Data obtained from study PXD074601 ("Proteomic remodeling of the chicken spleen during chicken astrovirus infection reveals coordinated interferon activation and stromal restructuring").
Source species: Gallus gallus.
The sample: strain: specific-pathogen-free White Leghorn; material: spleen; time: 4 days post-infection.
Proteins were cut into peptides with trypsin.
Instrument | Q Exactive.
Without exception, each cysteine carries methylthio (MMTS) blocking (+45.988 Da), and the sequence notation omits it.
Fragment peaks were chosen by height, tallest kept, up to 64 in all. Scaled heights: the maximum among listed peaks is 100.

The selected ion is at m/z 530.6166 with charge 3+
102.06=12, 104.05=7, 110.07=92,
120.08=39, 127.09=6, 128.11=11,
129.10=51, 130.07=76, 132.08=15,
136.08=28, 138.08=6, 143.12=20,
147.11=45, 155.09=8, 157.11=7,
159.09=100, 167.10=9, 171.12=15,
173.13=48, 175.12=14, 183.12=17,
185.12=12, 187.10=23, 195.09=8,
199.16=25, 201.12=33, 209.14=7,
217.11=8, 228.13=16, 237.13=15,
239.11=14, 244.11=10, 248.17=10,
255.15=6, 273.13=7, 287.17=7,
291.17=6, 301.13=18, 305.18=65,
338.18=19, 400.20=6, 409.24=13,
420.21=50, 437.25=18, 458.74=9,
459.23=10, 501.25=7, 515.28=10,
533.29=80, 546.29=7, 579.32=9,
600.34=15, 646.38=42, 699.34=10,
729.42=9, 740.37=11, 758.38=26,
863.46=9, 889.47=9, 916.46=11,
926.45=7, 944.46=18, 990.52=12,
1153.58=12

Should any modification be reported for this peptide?
No, there is none to report.

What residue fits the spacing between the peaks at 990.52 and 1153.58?
The step is 163.06; tyrosine (Y) has residue mass 163.06 and matches it.

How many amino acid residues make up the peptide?
14 residues long.

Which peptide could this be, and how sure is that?
1. VTVHYTGWLLDGTK	0.99

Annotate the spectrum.
110.07,imm(H)
129.10,y1-H2O
136.08,imm(Y)
147.11,y1
159.09,imm(W)
173.13,a2
201.12,b2
237.13,internal VH
273.13,internal HY-CO
287.17,y3-H2O
301.13,internal HY
305.18,y3
338.18,internal TVH
400.20,internal VHY
420.21,y4
437.25,b4
501.25,internal TVHY
515.28,y5-H2O
533.29,y5
646.38,y6
740.37,b7-H2O
758.38,b7
889.47,y8
926.45,b8-H2O
944.46,b8
990.52,y9
1153.58,y10

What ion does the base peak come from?
Peak m/z 159.09 -> imm(W): the immonium ion of tryptophan.

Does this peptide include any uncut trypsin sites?
It has none.

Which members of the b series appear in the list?
b2, b4, b7 and b8.